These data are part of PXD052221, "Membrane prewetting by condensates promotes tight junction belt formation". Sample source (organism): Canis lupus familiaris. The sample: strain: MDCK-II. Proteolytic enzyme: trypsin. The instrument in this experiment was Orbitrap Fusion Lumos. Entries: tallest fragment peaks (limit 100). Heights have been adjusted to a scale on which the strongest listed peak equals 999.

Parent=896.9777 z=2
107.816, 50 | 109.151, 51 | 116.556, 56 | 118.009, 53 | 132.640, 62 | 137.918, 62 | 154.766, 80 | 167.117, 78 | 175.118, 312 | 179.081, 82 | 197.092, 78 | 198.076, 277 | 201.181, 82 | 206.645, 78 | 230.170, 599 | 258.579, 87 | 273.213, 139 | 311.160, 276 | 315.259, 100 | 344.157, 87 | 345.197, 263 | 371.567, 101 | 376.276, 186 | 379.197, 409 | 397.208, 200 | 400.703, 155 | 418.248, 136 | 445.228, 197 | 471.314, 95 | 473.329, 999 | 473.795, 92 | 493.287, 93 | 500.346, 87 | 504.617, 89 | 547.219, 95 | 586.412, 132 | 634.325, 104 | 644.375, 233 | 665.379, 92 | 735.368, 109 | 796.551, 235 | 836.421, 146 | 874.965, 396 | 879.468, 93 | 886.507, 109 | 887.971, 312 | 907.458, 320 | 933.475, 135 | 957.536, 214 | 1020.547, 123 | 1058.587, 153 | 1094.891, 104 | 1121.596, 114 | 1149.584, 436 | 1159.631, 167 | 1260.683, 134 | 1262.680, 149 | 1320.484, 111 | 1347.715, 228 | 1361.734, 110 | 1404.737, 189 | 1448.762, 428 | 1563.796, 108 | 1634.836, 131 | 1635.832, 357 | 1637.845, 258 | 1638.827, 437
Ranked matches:
  [TMT6plex]-DTSTTTALELVAGER - 99%
Elemental formula: C72[13C]4H130N19[15N]O29 | Precursor mass error: -0.5 ppm | Explained intensity: 41% | Cleavages seen: 12 of 14 | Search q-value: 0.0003
Assigned peaks:
- y1, 175.118
- y6, 644.375
- y8, 886.507
- y9, 957.536
- y10, 1058.587
- y11, 1159.631
- y12, 1260.683
- y13, 1347.715
- y14, 1448.762
- b1, 345.197
- b4, 634.325
- b5, 735.368
- b6, 836.421
- b7, 907.458
- b8, 1020.547
- b9, 1149.584
- b10, 1262.680
- b11, 1361.734
- y3-NH3, 344.157
- a2, 418.248
- a7, 879.468
- a9, 1121.596
- p-H2O(2+), 887.971
- whole tag, 230.170